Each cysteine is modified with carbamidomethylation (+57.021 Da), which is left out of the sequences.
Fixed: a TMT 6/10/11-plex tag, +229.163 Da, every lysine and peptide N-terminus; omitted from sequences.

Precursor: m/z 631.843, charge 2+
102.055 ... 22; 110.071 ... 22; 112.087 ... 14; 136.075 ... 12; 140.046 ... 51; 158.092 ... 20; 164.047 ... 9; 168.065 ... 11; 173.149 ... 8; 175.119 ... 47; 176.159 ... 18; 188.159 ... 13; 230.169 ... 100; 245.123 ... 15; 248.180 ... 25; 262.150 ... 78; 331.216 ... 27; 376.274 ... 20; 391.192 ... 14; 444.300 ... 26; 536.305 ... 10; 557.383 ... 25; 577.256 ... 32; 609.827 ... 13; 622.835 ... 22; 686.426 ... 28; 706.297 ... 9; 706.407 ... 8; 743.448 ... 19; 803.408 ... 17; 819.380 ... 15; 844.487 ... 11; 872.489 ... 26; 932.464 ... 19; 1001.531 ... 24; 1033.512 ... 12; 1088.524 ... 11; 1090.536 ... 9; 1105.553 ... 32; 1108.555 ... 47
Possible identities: {"TLLEGEESR": "99%"}
Chemical formula: C50[13C]4H92N13[15N]O20 | Calculated mass: 1261.6717 Da | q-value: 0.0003 | Organism: Homo sapiens | Order taken from the database: none
Labelled peaks: 175.119 [y1]; 262.150 [y2]; 391.192 [y3]; 577.256 [y5]; 706.297 [y6]; 819.380 [y7]; 932.464 [y8]; 331.216 [b1]; 444.300 [b2]; 557.383 [b3]; 686.426 [b4]; 743.448 [b5]; 872.489 [b6]; 1001.531 [b7]; 158.092 [y1-17]; 245.123 [y2-17]; 622.835 [prec-18^2]; 102.055 [imm. E]; 112.087 [imm. R-17]; 230.169 [whole tag]

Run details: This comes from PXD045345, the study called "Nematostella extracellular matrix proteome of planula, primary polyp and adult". Biological source: Nematostella vectensis. The sample: material: decellularized mesoglea (extracellular matrix). The protease used was trypsin. MS used: Q Exactive.